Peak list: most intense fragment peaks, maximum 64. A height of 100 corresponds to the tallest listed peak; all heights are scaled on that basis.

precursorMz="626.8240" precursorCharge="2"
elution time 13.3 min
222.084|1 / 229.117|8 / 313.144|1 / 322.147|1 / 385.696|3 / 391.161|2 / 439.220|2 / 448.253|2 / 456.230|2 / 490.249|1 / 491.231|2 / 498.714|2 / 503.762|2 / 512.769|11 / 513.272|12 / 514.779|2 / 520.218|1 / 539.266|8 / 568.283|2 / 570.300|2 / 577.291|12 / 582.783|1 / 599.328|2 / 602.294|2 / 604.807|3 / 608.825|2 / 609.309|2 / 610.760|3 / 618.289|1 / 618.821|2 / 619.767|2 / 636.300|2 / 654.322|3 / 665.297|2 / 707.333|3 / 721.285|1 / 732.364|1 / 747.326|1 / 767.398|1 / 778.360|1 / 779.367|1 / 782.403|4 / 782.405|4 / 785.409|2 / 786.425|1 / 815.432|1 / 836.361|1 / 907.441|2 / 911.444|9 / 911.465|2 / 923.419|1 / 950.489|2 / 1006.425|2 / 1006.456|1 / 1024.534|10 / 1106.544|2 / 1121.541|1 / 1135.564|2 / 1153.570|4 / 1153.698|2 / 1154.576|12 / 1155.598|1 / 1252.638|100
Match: VELEKNTYEK
ID confidence: 0.99
Theoretical neutral mass: 1251.6347 Da | Share of listed intensity explained: 66% | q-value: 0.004
Explained peaks: 229.12 is b2, 439.22 is y3, 456.23 is y7 2+, 503.76 is y8-H2O 2+, 512.77 is y8 2+, 513.27 is y8 2+ 13C, 568.28 is y9-H2O 2+, 577.29 is y9 2+, 599.33 is b5, 636.30 is y5-H2O, 654.32 is y5, 782.41 is y6, 911.44 is y7, 1024.53 is y8, 1106.54 is b9, 1135.56 is y9-H2O, 1153.57 is y9, 1252.64 is p

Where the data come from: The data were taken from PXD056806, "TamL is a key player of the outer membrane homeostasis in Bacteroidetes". Taxonomy: Flavobacterium johnsoniae. Sample conditions: medium: CYE medium. Digestion of the proteins employed trypsin. Source instrument: timsTOF Pro.